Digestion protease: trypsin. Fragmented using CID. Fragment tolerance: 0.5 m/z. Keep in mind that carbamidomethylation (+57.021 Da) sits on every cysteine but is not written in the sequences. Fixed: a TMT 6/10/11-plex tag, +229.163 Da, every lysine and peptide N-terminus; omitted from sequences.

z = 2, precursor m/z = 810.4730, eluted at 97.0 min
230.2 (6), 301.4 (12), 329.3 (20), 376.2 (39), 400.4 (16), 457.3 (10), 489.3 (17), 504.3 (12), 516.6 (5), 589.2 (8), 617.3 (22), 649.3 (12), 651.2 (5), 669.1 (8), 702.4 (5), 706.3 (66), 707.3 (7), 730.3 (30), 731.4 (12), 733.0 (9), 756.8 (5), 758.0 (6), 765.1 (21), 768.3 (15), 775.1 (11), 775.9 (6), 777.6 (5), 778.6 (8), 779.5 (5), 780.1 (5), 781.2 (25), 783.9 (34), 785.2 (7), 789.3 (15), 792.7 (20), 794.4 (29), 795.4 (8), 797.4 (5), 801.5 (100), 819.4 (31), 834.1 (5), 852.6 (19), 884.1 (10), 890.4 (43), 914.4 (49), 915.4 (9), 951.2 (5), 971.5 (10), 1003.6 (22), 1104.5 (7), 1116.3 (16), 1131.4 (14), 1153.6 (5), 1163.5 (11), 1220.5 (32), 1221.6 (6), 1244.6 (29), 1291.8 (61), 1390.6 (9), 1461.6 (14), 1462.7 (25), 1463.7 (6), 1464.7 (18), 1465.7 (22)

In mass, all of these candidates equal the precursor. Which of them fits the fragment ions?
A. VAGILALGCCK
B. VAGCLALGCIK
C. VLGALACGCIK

Choice B (VAGCLALGCIK). Count the b and y ions that match: 8 for A, 20 for B and 10 for C.

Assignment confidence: 0.99
Interpreted peaks: 301.4 a1, 329.3 b1, 376.2 y1, 400.4 b2, 457.3 b3, 489.3 y2, 589.2 a4, 617.3 b4, 649.3 y3, 702.4 a5, 706.3 y4, 707.3 y4 isotope, 730.3 b5, 731.4 b5 isotope, 819.4 y5, 890.4 y6, 914.4 b7, 915.4 b7 isotope, 971.5 b8, 1003.6 y7, 1131.4 b9, 1163.5 y8, 1220.5 y9, 1221.6 y9 isotope, 1244.6 b10, 1291.8 y10